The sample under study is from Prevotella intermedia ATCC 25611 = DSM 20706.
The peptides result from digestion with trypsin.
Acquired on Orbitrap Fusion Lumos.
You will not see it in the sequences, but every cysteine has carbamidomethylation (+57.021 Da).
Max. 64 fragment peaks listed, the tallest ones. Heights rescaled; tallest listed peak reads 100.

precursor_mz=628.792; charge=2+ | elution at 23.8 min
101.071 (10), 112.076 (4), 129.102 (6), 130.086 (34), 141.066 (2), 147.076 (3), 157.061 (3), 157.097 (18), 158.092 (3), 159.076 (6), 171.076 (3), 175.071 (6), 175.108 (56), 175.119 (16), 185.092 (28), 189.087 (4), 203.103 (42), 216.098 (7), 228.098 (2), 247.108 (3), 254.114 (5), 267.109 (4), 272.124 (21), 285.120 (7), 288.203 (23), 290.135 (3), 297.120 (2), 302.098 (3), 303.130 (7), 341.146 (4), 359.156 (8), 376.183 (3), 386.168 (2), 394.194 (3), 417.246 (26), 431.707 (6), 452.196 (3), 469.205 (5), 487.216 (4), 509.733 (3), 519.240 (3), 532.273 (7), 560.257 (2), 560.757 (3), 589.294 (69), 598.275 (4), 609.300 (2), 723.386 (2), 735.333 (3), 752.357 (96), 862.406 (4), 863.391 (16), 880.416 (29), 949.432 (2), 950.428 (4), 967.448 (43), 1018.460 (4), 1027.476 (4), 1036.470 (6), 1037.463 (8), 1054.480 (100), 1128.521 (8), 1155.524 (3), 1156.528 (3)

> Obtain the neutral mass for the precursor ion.
1255.569 Da; that is (m/z − 1.00728) times 2.

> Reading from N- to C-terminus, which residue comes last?
R (arginine).

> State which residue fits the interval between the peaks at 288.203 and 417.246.
Subtraction gives 129.043, which matches the residue mass of glutamate (E) (129.043).

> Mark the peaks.
175.119: y1
288.203: y2
417.246: y3
532.273: y4
589.294: y5
752.357: y6
880.416: y7
967.448: y8
1054.480: y9
1155.524: y10
203.103: b2
290.135: b3
158.092: y1-NH3
735.333: y6-NH3
862.406: y7-H2O
863.391: y7-NH3
431.707: y7-H2O 2+
949.432: y8-H2O
950.428: y8-NH3
1036.470: y9-H2O
1037.463: y9-NH3
185.092: b2-H2O
272.124: b3-H2O
359.156: b4-H2O
487.216: b5-H2O
175.108: a2
147.076: int SS-CO
157.061: int SS-H2O
171.076: int TS-H2O
175.071: int SS
189.087: int TS
216.098: int SQ
285.120: int SSQ-H2O
302.098: int GDE
303.130: int SSQ
101.071: imm(Q)
1156.528: y10 13C

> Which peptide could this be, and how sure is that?
TTSSQYGDELR
Est. probability: 0.99

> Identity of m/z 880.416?
The peak at m/z 880.416 is assigned to y7, which represents the last 7 residues (QYGDELR), charge 1+.

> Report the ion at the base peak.
The signal at m/z 1054.480 is annotated y9: the last 9 residues (SSQYGDELR), charge 1+.